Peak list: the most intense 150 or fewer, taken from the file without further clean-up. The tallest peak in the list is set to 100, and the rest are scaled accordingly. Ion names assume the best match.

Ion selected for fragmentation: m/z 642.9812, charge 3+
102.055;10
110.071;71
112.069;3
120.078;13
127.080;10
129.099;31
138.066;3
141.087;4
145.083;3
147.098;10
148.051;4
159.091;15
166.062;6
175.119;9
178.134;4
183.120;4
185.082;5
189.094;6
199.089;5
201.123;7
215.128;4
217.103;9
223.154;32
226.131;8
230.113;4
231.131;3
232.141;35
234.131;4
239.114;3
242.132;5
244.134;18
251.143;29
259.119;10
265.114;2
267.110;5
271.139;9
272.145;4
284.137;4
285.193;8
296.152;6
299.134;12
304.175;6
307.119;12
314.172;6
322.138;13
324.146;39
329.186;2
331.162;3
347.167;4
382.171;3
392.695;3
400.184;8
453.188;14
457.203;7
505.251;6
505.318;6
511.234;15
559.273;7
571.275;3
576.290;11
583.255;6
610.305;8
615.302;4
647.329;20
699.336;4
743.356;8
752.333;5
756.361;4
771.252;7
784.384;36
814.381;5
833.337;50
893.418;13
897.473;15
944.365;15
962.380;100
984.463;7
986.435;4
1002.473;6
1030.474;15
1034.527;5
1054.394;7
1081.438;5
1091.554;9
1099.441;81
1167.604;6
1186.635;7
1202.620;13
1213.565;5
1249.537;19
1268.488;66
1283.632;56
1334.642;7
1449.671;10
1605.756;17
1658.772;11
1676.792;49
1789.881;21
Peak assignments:
110.071 → imm(H)
159.091 → imm(W)
175.119 → y1
223.154 → a2
304.175 → b3-H2O
392.695 → y7 2+
505.251 → y4
576.290 → y5
610.305 → y11 2+
647.329 → y6
784.384 → y7
893.418 → b9
897.473 → y8
1002.473 → a10
1030.474 → b10
1034.527 → y9
1091.554 → y10
1334.642 → y12
1449.671 → y13
1605.756 → y15
1658.772 → y16-H2O
1676.792 → y16
1789.881 → y17
Suggested sequence: HLAGVDDQGHLHAAGWSR (confident, 99%)
PTMs: none | Molecular formula: C83H123N29O25 | Theoretical neutral mass: 1925.9245 Da | Backbone bonds with an ion: 14 of 17 | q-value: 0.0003 | Order not shown by the fragments: G4-V5, G15-S17

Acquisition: The protein sample was treated with trypsin for digestion.